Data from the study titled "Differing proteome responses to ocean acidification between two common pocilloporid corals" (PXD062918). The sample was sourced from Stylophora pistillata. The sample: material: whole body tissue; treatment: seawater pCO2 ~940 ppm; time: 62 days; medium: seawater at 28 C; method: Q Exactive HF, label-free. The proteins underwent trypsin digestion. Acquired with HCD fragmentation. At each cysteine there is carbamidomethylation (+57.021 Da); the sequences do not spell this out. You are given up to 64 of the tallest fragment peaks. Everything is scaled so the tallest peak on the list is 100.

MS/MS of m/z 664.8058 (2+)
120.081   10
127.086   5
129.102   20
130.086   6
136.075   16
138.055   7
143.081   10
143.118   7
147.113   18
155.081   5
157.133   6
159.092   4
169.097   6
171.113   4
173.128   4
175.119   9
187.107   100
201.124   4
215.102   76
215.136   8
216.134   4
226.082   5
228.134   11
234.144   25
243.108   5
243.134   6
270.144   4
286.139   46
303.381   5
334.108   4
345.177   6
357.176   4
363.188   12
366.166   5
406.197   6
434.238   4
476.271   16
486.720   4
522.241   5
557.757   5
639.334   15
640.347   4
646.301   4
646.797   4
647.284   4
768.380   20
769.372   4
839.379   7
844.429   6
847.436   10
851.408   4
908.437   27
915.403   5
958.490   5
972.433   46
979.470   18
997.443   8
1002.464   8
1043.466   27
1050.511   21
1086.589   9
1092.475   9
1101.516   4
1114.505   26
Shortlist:
1. DVAAGM(+15.99)EYLESK (almost certain)
Modified residues: oxidation on M6; Monoisotopic mass: 1327.5966 Da; Precursor mass error: +0.3 ppm; Matched intensity: 77%; Bonds covered: 10 of 11; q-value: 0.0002; From protein: Tyrosine-protein kinase (CSK, A0A2B4SRA8); Position in protein: 819-830; Precursor neutral mass: 1327.597 Da
Peak identities:
y1 +K: 147.113
y2 +S: 234.144
y3 +E: 363.188
y4 +L: 476.271
y5 +Y: 639.334
y6 +E: 768.380
y7 +M(+15.99): 915.403
y8 +G: 972.433
y8^2: 486.720
y9 +A: 1043.466
y9^2: 522.241
y10 +A: 1114.505
y10^2: 557.757
b2 +DV: 215.102
b3 +A: 286.139
b4 +A: 357.176
y1-18: 129.102
y1-17: 130.086
y2-18: 216.134
y3-18: 345.177
y7-64: 851.408
y8-64: 908.437
y9-64: 979.470
y10-64: 1050.511
a2: 187.107
internal-AA: 143.081
internal-VA-28: 143.118
internal-VA: 171.113
internal-LE-28: 215.136
internal-LE: 243.134
internal-GM(+15.99)E: 334.108
internal-EYL: 406.197
immonium Y: 136.075